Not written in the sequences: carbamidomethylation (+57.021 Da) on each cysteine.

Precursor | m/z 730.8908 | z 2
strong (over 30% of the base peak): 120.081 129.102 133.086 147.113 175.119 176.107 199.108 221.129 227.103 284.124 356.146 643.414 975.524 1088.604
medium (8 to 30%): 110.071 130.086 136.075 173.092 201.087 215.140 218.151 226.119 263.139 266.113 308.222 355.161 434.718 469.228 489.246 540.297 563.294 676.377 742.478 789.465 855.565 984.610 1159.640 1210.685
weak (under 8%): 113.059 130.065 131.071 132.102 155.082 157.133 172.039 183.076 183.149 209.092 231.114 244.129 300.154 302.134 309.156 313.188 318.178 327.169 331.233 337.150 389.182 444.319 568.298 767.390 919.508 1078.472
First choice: EATALGELLGW(diox)LR (highly likely, 85%)
Modified residues: dioxidation on W11 | Molecular formula: C65H105N17O21 | Share of listed intensity explained: 36% | Backbone bonds with an ion: 8 of 12 | Measured neutral mass: 1459.767 Da
Marked peaks:
  975.524 y8
  284.124 b3-H2O
  1088.604 y9
  175.119 y1
  355.161 b4-H2O
  173.092 a2
  563.294 y4
  676.377 y5
  489.246 y3-NH3
  201.087 b2
  789.465 y6
  226.119 int ATA-H2O
  1159.640 y10
  244.129 int ATA
  389.182 int LGW(diox)
  302.134 b3
  183.076 b2-H2O
  767.390 b8-H2O
  300.154 int LGE

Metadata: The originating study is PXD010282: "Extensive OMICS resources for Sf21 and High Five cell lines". The study's record names Spodoptera frugiperda and Trichoplusia ni. The sample: strain: Sf21; material: cells; extract: tryptic peptides, high pH reversed-phase prefractionated; method: MaxQuant Andromeda peak list, HCD FTMS. Enzyme: trypsin. Charge deconvolution was applied to those fragments whose charge was readable.